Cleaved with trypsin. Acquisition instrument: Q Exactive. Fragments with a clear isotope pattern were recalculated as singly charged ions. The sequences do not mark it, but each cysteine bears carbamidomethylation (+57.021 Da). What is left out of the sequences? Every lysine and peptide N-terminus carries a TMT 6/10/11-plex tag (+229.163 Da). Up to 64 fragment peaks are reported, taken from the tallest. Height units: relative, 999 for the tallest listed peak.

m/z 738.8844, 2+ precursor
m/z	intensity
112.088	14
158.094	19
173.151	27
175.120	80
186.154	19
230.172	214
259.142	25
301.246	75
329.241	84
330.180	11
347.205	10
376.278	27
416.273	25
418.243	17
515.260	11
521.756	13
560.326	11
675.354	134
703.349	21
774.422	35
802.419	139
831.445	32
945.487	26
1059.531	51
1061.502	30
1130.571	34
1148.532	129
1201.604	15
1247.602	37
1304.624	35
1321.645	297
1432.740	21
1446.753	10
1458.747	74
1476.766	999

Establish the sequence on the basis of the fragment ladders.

Precursor at m/z 738.8844 and 2+, hence neutral mass 1475.754 Da.

y ions in order from the C-terminus, measured from water plus a proton (19.018):
y1 175.120: +156.102 = R
y3 347.205: +172.085 = maybe A + T; order not shown
y4 418.243: +71.038 = A
y? 703.349: +285.106 = a gap that this step does not resolve
y? 802.419: +99.070 = V
y? 1061.502: +259.083 = maybe C(+57.02) + V, or M + Q; order not shown
y? 1148.532: +87.030 = S
Last y -> MH+ (whole peptide): 328.23 = V with the terminal +229.16

The b ions, taken from the N-terminus, build up from a proton (1.007):
b1 329.241: +328.234 = V with the terminal +229.16
b2 416.273: +87.032 = S
b4 560.326: +144.053 = maybe G + S; order not shown
b5 675.354: +115.028 = D
b6 774.422: +99.068 = V
b7 831.445: +57.023 = G
b8 945.487: +114.042 = N
b9 1059.531: +114.044 = N
b10 1130.571: +71.040 = A
b11 1201.604: +71.033 = A
From the final b ion to the full peptide (MH+, water subtracted): 257.15 = maybe R + T; order not shown

From b 1201.604, y 175.120 and the neutral mass: 101.04 = T

Reading, N- to C-terminus: VS<144.053>DVGNNAATR (unresolved stretches are given as masses).

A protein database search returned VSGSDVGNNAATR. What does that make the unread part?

The gap of 144.053 is GS, calculated 144.053.
Whole peptide: calculated 1475.753 Da, measured 1475.754.

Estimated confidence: 0.99
Annotation:
ion	m/z
y1	175.120
y3	347.205
y4	418.243
y7	703.349
y8	802.419
y11	1061.502
y12	1148.532
b1	329.241
b2	416.273
b4	560.326
b5	675.354
b6	774.422
b7	831.445
b8	945.487
b9	1059.531
b10	1130.571
b11	1201.604
y1-NH3	158.094
y2-NH3	259.142
y3-NH3	330.180
y5-NH3	515.260
a1	301.246
parent	1476.766
immonium R-NH3	112.088
whole tag	230.172